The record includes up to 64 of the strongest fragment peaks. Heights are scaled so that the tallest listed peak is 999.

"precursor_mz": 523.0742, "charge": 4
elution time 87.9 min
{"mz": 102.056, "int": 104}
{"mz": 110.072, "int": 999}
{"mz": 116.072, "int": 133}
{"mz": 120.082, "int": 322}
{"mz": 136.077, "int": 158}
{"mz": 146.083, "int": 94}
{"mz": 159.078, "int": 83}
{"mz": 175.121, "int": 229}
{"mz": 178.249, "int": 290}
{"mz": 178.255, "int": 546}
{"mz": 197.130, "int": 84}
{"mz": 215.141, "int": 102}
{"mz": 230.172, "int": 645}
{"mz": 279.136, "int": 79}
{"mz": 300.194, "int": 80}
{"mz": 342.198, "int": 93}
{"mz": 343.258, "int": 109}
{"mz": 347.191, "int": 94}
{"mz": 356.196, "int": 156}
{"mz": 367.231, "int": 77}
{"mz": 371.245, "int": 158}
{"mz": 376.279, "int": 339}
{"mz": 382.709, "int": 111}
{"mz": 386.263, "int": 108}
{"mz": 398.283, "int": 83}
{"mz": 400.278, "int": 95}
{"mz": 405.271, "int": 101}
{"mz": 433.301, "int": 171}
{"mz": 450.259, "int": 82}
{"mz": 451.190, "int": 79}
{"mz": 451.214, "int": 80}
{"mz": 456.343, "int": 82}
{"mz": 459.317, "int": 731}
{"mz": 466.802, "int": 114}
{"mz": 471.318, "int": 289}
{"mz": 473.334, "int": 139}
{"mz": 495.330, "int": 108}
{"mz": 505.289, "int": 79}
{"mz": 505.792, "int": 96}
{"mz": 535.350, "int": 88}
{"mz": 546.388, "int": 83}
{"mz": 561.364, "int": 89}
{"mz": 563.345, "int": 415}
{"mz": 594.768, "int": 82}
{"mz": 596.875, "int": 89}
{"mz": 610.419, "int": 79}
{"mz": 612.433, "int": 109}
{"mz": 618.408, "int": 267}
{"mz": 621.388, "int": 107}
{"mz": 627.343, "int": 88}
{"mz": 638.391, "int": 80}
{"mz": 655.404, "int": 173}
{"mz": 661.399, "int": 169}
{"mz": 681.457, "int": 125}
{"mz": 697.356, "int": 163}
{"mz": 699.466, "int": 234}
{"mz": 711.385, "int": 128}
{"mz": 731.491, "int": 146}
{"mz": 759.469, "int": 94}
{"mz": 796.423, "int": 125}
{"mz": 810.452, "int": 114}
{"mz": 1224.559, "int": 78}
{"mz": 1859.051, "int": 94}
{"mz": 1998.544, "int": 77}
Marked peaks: 175.12 y1; 371.25 y3; 621.39 y5; 596.88 y8^2; 661.40 y9^2; 400.28 b2; 471.32 b3; 655.40 b5; 102.06 Imm-E; 110.07 Imm-H; 230.17 cleaved tag
Best hit: [+229.1629]-GIAPSLEDK[+229.1629]VHLPVR - 98%
Molecular formula: C89[13C]8H163N23[15N]2O25; Calculated mass: 2088.2461 Da; Mass error: +10.3 ppm; Matched intensity: 28%; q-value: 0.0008; Source protein: Hydantoinase/oxoprolinase (Dhaf_2734, B8FWE8); Residues: 430-444; Precursor neutral mass: 2088.268 Da; Order not shown by the fragments: G1-I2, P4-S5, D8-V10, H11-L12, P13-V14

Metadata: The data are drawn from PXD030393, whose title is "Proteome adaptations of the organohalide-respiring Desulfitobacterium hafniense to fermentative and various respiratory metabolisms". Sampled organism(s): Desulfitobacterium hafniense DCB-2. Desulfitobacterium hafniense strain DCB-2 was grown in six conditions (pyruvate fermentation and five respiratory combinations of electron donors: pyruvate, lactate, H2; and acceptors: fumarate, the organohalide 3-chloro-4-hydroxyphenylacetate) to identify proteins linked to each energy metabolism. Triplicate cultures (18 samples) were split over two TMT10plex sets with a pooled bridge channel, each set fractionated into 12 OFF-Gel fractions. Sample details: strain: DCB-2; material: cells; extract: OFF-Gel peptide fraction; fraction: 09. The peptides result from digestion with trypsin. Mass spectrometer Orbitrap Fusion Lumos, fragmentation HCD.